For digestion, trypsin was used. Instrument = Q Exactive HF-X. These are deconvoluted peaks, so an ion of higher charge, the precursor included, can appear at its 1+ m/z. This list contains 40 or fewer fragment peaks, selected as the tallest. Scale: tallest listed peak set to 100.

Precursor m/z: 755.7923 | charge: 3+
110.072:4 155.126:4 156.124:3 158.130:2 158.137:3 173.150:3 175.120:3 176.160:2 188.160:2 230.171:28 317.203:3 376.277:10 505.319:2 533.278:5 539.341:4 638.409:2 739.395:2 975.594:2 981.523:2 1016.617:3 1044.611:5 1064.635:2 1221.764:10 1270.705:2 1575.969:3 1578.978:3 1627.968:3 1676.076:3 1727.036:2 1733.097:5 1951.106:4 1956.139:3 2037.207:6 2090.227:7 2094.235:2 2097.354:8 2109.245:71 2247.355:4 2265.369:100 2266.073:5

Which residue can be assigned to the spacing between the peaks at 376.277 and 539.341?
Spacing 163.064 -> tyrosine (Y), residue mass 163.063.

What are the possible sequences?
(tmt)-SSEGPK(tmt)PEK(tmt)VYK(tmt)
Posterior probability: 0.99

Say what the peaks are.
376.277 → y1
539.341 → y2
638.409 → y3
1221.764 → y6
1676.076 → y8
1733.097 → y9
317.203 → b1
533.278 → b3
1044.611 → b6
1270.705 → b8
1627.968 → b9
1727.036 → b10
1016.617 → a6
2265.369 → precursor
230.171 → tag ion

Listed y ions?
y1, y2, y3, y6, y8 and y9.

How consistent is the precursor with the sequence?
Calculation gives m/z 755.7923, hence an error of 0.0 ppm.